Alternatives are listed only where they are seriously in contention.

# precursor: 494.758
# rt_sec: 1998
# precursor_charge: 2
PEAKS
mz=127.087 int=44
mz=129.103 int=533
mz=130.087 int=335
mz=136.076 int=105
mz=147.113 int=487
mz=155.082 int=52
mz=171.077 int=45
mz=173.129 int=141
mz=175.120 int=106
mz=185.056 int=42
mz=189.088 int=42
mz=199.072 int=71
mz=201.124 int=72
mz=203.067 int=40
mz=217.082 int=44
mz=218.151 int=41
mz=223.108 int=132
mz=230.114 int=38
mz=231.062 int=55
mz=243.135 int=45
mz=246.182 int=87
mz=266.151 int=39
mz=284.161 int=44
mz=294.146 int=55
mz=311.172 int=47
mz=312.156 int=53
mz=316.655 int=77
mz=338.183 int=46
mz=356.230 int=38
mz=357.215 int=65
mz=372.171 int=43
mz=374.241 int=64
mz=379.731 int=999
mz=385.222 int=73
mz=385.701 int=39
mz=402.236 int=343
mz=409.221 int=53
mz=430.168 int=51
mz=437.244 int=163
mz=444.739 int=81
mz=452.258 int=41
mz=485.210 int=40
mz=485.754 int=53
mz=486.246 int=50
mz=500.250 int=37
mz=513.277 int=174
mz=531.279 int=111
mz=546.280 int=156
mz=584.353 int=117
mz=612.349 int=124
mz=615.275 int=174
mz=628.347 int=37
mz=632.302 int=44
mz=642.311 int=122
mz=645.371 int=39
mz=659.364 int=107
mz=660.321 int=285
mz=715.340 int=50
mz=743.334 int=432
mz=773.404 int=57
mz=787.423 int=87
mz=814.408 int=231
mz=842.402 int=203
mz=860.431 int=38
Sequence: DDIRDQVK, probability 0.99
Modifications: none; Elemental formula: C40H69N13O16; Intensity explained: 58%; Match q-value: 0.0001; Protein: Thrombospondin-3 (THBS3, P49746); Species: Homo sapiens; Order not shown by the fragments: none
Explained peaks:
y6++ 379.731
y1-H2O 129.103
y1 147.113
b6 743.334
y1-NH3 130.087
a7 814.408
b7 842.402
b5 615.275
internal IRDQ 513.277
y7++ 437.244
y2 246.182
internal DIR 385.222
y3-NH3 357.215
y3 374.241
b2 231.062
prec-H2O++ 485.754
prec-NH3++ 486.246
a6 715.340
b6++ 372.171
a2 203.067
y5 645.371
y3-H2O 356.230
b4 500.250
y5-NH3 628.347

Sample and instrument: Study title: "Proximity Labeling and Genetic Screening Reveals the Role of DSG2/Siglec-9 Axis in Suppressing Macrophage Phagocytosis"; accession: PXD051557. Sample species: Homo sapiens. Sample details: strain: A375 melanoma cell line; material: cells; extract: streptavidin enrichment of biotinylated proteins. The digestion used trypsin. MS instrument: Q Exactive | fragmentation: HCD.